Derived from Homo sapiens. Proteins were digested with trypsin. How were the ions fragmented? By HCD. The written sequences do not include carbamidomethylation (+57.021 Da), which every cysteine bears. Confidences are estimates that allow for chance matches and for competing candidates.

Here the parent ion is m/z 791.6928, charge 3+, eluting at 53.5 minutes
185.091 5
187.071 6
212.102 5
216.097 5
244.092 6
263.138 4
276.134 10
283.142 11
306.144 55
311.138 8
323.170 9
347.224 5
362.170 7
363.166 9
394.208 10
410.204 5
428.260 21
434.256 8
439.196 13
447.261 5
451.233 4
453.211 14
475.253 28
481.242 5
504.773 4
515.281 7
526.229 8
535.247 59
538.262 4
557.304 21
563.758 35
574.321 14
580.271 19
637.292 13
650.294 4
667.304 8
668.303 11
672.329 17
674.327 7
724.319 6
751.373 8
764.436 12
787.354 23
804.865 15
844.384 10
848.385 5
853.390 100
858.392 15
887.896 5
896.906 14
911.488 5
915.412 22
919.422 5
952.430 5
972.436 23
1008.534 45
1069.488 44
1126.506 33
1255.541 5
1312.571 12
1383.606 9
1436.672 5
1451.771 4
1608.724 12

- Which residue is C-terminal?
  R (arginine).

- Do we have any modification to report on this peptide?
  Yes, the peptide is modified: carbamylation on the N-terminus.

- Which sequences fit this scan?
    [+43.0058]-VYFQSPPGAAGEGPGGADDEGPVR [very high]

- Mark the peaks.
  int(SP) 185.09
int(GE) 187.07
int(GPG) 212.10
int(QS) 216.10
int(GEG) 244.09
int(FQ) 276.13
int(YF-CO) 283.14
b2 306.14
int(YF) 311.14
int(PPGA) 323.17
int(FQS) 363.17
int(PPGAA) 394.21
int(QSPP) 410.20
y4 428.26
int(YFQ) 439.20
b3 453.21
int(YFQS) 526.23
y11++ 535.25
y5 557.30
y12++ 563.76
b5-H2O 650.29
b5 668.30
y6 672.33
y7 787.35
y18++ 804.87
y19++ 853.39
y8 858.39
y20-H2O++ 887.90
y20++ 896.91
y9 915.41
b8 919.42
y21-NH3++ 952.43
y10 972.44
y11 1069.49
y12 1126.51
y13 1255.54
y14 1312.57
y15 1383.61
y18 1608.72

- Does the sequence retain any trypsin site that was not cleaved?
  No, none.